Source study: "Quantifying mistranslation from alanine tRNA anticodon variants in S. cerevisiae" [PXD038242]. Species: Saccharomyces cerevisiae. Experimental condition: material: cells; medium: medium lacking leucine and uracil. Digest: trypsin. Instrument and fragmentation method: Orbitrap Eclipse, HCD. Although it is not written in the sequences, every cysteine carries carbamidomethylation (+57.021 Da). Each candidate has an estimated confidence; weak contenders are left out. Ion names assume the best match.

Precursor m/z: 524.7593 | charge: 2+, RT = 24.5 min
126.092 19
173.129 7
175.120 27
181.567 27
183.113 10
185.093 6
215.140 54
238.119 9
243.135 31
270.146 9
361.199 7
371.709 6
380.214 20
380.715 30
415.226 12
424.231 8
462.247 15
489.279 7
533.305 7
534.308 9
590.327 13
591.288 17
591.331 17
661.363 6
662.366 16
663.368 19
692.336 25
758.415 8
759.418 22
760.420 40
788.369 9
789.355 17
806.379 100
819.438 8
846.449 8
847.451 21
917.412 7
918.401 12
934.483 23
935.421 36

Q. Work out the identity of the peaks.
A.
m/z 175.120: y(1)
m/z 361.199: y(2)
m/z 462.247: y(3)
m/z 591.288: y(4)
m/z 692.336: y(5)
m/z 806.379: y(6)
m/z 935.421: y(7)
m/z 243.135: b(2)
m/z 788.369: y(6)-18
m/z 789.355: y(6)-17
m/z 917.412: y(7)-18
m/z 918.401: y(7)-17
m/z 215.140: a(2)

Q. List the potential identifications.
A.
1. LENTETWR, near certain, 99%
Probable co-eluting peptide: LSSPATLNSR (2+, m/z 523.29): y(4) 489.279, y(5) 590.327, y(6) 661.363, y(7) 758.415